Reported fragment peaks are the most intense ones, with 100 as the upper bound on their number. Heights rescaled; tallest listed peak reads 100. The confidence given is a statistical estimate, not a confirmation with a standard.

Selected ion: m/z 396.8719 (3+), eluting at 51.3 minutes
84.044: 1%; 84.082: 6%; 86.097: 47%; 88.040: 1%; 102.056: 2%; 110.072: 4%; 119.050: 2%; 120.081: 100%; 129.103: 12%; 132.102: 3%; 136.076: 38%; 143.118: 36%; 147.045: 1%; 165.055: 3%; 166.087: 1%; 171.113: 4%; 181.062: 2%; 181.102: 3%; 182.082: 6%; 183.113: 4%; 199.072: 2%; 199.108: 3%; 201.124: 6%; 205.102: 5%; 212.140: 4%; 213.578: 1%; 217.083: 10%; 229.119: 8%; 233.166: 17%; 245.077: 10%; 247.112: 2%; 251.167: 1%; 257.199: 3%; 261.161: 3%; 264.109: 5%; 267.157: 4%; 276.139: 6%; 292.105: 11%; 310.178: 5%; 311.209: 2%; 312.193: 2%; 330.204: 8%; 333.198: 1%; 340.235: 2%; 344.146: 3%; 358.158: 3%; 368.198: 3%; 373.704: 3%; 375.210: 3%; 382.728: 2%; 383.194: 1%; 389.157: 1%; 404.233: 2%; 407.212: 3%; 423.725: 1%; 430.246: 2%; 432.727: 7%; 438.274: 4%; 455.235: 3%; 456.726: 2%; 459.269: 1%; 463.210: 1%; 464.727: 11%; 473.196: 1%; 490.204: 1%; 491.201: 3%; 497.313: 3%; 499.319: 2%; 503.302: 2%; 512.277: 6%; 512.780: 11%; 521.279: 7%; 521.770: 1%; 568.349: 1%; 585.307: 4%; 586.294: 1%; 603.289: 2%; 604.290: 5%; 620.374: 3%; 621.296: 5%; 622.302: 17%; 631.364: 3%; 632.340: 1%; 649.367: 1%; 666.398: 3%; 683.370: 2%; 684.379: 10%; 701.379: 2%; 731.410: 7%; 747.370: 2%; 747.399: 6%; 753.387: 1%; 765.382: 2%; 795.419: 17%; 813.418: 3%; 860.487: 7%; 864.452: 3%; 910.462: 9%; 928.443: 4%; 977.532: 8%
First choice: FLDEVM[+15.9949]KKY (very high)
Modified residues: oxidation on M6; Chemical formula: C55H85N11O16S; Calculated mass: 1187.5896 Da; Mass error: +3.5 ppm; Explained intensity: 59%; Bond coverage: 7 of 8; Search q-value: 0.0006; Residues the ladder does not order: F1-L2
Peak annotations: y1 182.08 | y2 310.18 | y3 438.27 | y4 585.31 | y5 684.38 | y6 813.42 | y6²⁺ 407.21 | y7 928.44 | y7²⁺ 464.73 | b2 261.16 | b5 604.29 | y5-CH4SO 620.37 | y6-H2O 795.42 | y7-CH4SO 864.45 | y7-CH4SO²⁺ 432.73 | y8-CH4SO 977.53 | b5-H2O 586.29 | a2 233.17 | LD-CO internal 201.12 | DE-CO internal 217.08 | LD internal 229.12 | DE internal 245.08 | VM[+15.9949] internal 247.11 | KK internal 257.20 | M[+15.9949]K internal 276.14 | DEV internal 344.15 | VM[+15.9949]K internal 375.21 | M[+15.9949]KK internal 404.23 | VM[+15.9949]KK internal 503.30 | E-H2O immonium 84.04 | K-NH3 immonium 84.08 | L/I immonium 86.10 | D immonium 88.04 | E immonium 102.06 | F immonium 120.08 | Y immonium 136.08

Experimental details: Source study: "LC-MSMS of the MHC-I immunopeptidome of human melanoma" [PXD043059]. The biological source of the sample is Homo sapiens. Sample conditions: extract: MHC class I immunoprecipitated peptides. Digestion enzyme: none used. Instrument used: orbitrap.